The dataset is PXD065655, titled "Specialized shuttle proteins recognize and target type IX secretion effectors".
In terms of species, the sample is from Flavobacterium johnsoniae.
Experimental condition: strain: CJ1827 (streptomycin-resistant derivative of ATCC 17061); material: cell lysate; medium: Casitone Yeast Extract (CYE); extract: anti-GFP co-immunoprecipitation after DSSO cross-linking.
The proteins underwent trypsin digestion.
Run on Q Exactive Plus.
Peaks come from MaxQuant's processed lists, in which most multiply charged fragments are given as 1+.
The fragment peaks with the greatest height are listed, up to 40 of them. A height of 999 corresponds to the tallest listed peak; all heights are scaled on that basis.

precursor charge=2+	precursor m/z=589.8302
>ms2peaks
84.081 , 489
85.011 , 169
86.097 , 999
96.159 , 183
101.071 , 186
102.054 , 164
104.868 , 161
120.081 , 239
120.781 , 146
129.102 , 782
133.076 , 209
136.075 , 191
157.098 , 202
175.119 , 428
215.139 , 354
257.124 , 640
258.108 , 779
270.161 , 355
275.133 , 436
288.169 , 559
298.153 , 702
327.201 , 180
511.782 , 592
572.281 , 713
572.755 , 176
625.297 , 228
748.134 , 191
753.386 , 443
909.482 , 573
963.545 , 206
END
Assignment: GVIGVKYATDR (99%)
Mods: none; Molecular formula: C52H87N15O16; Calculated monoisotopic mass: 1177.6455 Da; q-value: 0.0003; Protein match: DUF1573 domain-containing protein (SAMN05444388_101189, A0A1M5FZN7); Protein's organism: Flavobacterium johnsoniae; Order not shown by the fragments: G1-V2, Y7-D10
Fragment matches: 175.119 is y1, 625.297 is y5, 753.386 is y6, 909.482 is y8, 511.782 is y9^2, 157.098 is b2, 327.201 is b4, 129.102 is a2, 84.081 is immonium K-NH3, 86.097 is immonium L/I, 136.075 is immonium Y